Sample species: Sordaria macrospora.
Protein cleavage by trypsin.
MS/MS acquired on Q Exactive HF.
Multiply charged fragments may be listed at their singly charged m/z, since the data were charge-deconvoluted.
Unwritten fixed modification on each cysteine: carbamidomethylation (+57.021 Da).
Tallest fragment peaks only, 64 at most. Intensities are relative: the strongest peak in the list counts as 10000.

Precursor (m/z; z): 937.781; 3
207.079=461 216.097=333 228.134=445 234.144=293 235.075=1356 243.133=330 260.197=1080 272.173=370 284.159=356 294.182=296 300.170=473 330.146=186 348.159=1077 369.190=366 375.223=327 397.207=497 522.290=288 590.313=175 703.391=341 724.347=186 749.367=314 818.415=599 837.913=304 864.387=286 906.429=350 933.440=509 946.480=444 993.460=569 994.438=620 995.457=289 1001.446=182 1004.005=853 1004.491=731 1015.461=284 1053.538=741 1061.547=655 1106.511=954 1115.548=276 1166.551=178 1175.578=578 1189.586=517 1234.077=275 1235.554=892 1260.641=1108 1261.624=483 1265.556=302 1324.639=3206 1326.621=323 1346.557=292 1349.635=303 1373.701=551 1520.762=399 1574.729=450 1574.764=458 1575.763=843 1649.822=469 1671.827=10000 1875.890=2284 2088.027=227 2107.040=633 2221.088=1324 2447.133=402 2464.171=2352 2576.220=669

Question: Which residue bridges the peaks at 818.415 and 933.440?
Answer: Observed 115.025, residue mass 115.027, matched to aspartate (D).

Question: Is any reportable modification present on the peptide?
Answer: Yes, this peptide has oxidation on M1.

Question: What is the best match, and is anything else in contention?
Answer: M(ox)SLNEDVDLEEFIAQKDDLSGADIK (prob. 99%)

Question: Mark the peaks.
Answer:
y2	260.20
y3	375.22
y6	590.31
y7	703.39
y8	818.42
y9	933.44
y10	1061.55
y11	1189.59
y12	1260.64
y13	1373.70
y15	1649.82
y17 2+	946.48
y18 2+	1004.01
y19 2+	1053.54
y20	2221.09
y21 2+	1175.58
y22	2464.17
b2	235.08
b3	348.16
y19-H2O	2088.03
y21-H2O 2+	1166.55
y22-NH3	2447.13
b3-CH4SO	284.16
b3-H2O	330.15
a2	207.08
SGA internal	216.10

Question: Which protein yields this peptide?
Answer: 26S proteasome regulatory subunit 4 homolog (SMACR_03926, A0A8S8ZW13), residues 391 to 415.

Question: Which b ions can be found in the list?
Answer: b2 and b3.

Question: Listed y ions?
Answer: y2, y3, y6, y7, y8, y9, y10, y11, y12, y13, y15, y17, y18, y19, y20, y21 and y22.

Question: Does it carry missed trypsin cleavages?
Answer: Missed sites: 1, after K16.